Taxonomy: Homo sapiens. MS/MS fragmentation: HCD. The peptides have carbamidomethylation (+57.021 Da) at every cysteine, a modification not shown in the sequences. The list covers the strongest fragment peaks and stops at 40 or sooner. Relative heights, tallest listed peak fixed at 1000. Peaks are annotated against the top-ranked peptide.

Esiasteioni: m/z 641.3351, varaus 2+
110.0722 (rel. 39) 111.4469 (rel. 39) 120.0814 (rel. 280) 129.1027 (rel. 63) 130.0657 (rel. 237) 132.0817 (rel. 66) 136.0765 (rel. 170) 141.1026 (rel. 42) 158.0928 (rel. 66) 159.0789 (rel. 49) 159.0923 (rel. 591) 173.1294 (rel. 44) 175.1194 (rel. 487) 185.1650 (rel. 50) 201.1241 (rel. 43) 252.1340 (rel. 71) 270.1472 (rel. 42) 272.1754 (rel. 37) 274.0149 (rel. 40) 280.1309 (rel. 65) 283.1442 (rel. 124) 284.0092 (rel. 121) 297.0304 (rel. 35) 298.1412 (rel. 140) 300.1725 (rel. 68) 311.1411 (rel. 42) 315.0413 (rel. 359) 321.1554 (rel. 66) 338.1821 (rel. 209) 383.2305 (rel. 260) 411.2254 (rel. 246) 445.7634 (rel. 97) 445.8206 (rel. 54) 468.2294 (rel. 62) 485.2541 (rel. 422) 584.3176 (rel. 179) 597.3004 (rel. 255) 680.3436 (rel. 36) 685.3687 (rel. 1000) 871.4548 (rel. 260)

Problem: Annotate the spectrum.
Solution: y(1) at 175.1194, y(2) at 338.1821, y(3) at 485.2541, y(4) at 584.3176, y(5) at 685.3687, y(6) at 871.4548, b(3) at 298.1412, b(4) at 411.2254, b(5) at 597.3004, y(1)-NH3 at 158.0928, y(2)-NH3 at 321.1554, y(3)-NH3 at 468.2294, b(3)-H2O at 280.1309, b(6)-H2O at 680.3436, a(3) at 270.1472, a(4) at 383.2305, TV-CO internal at 173.1294, TV internal at 201.1241, LW-CO internal at 272.1754, FY-CO internal at 283.1442, LW internal at 300.1725, FY internal at 311.1411, imm(F) at 120.0814, imm(Y) at 136.0765, imm(W) at 159.0923

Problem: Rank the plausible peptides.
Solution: [-17.0265]-QSVLWTVFYR - high, 99%

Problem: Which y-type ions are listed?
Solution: y1, y2, y3, y4, y5 and y6.

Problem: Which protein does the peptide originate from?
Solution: Carbonic anhydrase 14 (CA14, Q9ULX7), residues 223 to 232.

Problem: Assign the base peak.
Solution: Identity of m/z 685.3687: y(5) - the last 5 residues (TVFYR), charge 1+.

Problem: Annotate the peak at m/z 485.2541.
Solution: The ion at m/z 485.2541 is y(3), corresponding to the last 3 residues (FYR), charge 1+.